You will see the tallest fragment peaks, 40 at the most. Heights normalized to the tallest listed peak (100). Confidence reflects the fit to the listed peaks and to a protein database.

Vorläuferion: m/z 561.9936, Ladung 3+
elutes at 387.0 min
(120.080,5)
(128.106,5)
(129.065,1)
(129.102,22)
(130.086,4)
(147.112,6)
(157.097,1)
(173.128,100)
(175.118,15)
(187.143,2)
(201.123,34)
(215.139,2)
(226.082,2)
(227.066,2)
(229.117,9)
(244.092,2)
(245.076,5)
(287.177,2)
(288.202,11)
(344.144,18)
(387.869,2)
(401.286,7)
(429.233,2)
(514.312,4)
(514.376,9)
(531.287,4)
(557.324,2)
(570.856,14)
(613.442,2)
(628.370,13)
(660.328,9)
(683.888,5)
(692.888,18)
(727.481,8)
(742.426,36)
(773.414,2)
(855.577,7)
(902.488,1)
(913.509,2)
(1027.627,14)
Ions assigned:
  173.128 a2
  175.118 y1
  201.123 b2
  227.066 int(ED-H2O)
  229.117 int(VE)
  245.076 int(ED)
  288.202 y2
  344.144 int(VED)
  401.286 y3
  429.233 b4
  514.312 y9^2
  514.376 y4
  570.856 y10^2
  613.442 y5
  628.370 y11^2
  683.888 y12-H2O^2
  692.888 y12^2
  727.481 y6
  742.426 y13^2
  855.577 y7
  1027.627 y9
Leading candidate: SIVEDIGDKNVLLLR, probability 99%
Monoisotopic mass: 1682.9567 Da
Precursor error: +1.4 ppm
Bond coverage: 12 of 14
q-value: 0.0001
Source protein: Class II aldolase/adducin N-terminal domain-containing protein (TRIADDRAFT_3859, B3RT80)
Precursor neutral mass: 1682.959 Da
Order taken from the database: S1-I2, G7-D8
Likely co-fragmented peptide: KVDITINEIEQDLR (3+, m/z 562.64): y4 531.287, b5 557.324, y5 660.328, y6 773.414

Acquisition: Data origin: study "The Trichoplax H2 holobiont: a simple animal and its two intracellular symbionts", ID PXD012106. The sample is from Trichoplax sp. H2. Sample details: material: whole animals. The protease used was trypsin. Instrument: Q Exactive, HCD.